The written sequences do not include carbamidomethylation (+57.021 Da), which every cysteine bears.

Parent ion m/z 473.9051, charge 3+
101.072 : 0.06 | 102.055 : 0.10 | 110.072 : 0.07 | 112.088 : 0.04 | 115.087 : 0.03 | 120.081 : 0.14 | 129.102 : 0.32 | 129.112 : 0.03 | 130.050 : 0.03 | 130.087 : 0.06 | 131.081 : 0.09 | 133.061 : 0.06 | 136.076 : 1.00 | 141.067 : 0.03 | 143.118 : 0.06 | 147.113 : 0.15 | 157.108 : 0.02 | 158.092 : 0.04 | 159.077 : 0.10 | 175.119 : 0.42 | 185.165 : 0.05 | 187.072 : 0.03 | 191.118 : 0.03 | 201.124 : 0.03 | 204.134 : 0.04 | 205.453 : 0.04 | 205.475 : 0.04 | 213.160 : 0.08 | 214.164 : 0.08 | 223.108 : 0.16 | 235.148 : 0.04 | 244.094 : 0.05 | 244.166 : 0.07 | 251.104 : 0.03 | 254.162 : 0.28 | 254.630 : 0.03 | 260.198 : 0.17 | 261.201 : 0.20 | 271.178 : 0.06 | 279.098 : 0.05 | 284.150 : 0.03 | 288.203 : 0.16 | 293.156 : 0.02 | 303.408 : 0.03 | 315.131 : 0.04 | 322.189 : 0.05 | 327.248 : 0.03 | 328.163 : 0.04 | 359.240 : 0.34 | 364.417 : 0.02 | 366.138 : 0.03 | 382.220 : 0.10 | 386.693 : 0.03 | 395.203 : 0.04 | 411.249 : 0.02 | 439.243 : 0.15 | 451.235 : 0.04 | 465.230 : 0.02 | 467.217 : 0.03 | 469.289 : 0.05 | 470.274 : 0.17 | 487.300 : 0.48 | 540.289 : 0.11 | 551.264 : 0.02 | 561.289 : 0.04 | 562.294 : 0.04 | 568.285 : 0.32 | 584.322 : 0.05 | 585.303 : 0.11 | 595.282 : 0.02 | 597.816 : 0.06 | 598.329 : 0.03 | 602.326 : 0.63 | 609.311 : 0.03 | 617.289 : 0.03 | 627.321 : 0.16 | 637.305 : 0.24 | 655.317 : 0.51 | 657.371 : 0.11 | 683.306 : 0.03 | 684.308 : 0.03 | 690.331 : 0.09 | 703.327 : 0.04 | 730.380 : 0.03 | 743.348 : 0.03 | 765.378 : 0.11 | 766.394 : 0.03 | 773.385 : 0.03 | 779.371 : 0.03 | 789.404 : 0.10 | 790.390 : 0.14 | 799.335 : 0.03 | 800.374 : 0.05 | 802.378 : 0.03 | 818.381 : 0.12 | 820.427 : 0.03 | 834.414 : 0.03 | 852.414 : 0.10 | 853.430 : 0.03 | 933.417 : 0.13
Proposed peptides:
#1 RPQGESYDQAIR [0.99]
Modifications: none
Calculated mass: 1418.6902 Da
Matched intensity: 66%
Bonds covered: 10 of 11
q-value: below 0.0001
Protein: Transcription elongation factor SPT6 (SUPT6H, Q7KZ85)
Fragment matches: 175.119 [y1], 288.203 [y2], 359.240 [y3], 487.300 [y4], 602.326 [y5], 852.414 [y7], 254.162 [b2], 382.220 [b3], 439.243 [b4], 568.285 [b5], 655.317 [b6], 328.163 [b6++], 818.381 [b7], 157.108 [y1-H2O], 158.092 [y1-NH3], 271.178 [y2-NH3], 469.289 [y4-H2O], 470.274 [y4-NH3], 584.322 [y5-H2O], 585.303 [y5-NH3], 293.156 [y5-NH3++], 834.414 [y7-H2O], 551.264 [b5-NH3], 637.305 [b6-H2O], 800.374 [b7-H2O], 129.112 [a1], 411.249 [a4], 540.289 [a5], 627.321 [a6], 790.390 [a7], 159.077 [internal GE-CO], 187.072 [internal GE], 223.108 [internal SY-CO], 244.094 [internal DQ], 251.104 [internal SY], 279.098 [internal YD], 315.131 [internal QGE], 101.072 [imm(Q)], 102.055 [imm(E)], 112.088 [imm(R-NH3)], 136.076 [imm(Y)]

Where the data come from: The sample under study is from Homo sapiens. The digesting enzyme was trypsin. The mass spectrometer used was Q Exactive HF, with HCD as the fragmentation method.